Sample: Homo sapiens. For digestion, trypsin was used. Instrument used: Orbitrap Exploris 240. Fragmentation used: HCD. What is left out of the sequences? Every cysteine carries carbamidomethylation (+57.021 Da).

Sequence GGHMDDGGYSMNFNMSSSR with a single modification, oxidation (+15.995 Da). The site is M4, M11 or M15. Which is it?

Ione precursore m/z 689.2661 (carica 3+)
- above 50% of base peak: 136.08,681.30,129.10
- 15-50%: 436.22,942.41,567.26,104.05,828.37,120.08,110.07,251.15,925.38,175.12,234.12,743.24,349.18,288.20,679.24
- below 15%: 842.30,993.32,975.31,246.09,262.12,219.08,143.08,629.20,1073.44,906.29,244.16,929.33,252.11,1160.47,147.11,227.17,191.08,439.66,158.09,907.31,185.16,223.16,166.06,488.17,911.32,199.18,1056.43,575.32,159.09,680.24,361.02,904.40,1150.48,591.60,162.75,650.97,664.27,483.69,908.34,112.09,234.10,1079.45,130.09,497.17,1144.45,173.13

Site assignment: M4 (GGHM[Oxidation]DDGGYSMNFNMSSSR). Take b6 at 629.20, b8 at 743.24 and y9 at 1073.44: this evidence fits M4 and not M11. Modification at M4 explains y5 at 567.26, y6 at 681.30 and y8 at 942.41; modification at M15 does not.

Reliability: very strong
Peaks accounted for:
  104.05 Imm-M
  110.07 Imm-H
  112.09 Imm-R-17
  120.08 Imm-F
  136.08 Imm-Y
  158.09 y1-17
  175.12 y1
  191.08 int SM-28
  219.08 int SM
  234.10 b3-18
  234.12 int NF-28
  246.09 int MN
  252.11 b3
  262.12 int NF
  349.18 y3
  436.22 y4
  488.17 b10-18^2+
  497.17 b10^2+
  567.26 y5
  629.20 b6
  664.27 y6-17
  679.24 b8-64
  681.30 y6
  743.24 b8
  828.37 y7
  925.38 y8-17
  929.33 b10-64
  942.41 y8
  975.31 b10-18
  1056.43 y9-17
  1073.44 y9
  1160.47 y10